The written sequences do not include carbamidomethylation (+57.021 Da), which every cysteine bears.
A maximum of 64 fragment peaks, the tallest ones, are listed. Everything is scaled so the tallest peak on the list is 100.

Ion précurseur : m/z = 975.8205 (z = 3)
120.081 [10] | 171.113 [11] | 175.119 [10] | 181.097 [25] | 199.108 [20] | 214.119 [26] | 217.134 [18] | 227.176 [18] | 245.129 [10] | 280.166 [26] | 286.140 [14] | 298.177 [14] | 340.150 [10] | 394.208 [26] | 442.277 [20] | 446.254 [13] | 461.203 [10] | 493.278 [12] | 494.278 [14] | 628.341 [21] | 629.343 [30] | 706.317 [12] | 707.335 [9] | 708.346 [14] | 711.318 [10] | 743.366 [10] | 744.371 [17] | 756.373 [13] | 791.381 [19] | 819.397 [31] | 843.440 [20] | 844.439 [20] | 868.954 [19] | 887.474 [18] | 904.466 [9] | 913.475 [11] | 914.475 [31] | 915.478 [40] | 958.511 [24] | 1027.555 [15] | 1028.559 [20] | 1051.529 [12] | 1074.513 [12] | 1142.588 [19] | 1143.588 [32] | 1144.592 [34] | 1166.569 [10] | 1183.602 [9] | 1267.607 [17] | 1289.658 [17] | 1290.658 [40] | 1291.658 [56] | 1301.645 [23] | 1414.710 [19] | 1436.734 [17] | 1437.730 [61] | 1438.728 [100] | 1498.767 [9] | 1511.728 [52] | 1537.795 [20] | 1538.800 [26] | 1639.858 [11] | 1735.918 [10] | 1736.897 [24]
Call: DGIEPGHIPGTINIPFTDFLTEDGLEK, probability 90%
Source protein: Sulfurtransferase (MPST, A0A3Q1M9D2)
Protein positions: 480-506
Neutral mass: 2924.440 Da
Residues the ladder does not order: D1-I3, E4-H7, P9-T11, I12-N13, P15-F16, T21-D23, G24-K27
Annotated peaks: {"y_13+": 1511.728, "b_8+": 819.397, "b_13+": 1301.645, "y_7+": 791.381, "b_14+": 1414.710, "y_11+": 1267.607, "b_3+": 286.140, "y_4+": 446.254, "y_13++": 756.373, "y_9+": 1051.529, "b_7+": 706.317, "b_11+": 1074.513, "y_10+": 1166.569, "immonium F": 120.081, "y_8+": 904.466}

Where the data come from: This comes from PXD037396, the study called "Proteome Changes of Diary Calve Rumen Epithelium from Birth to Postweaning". The sample originates from Bos taurus. Recorded for this sample: strain: Holstein; material: rumen epithelium. Peptides were produced with trypsin as the protease. Measured on Q Exactive HF (HCD).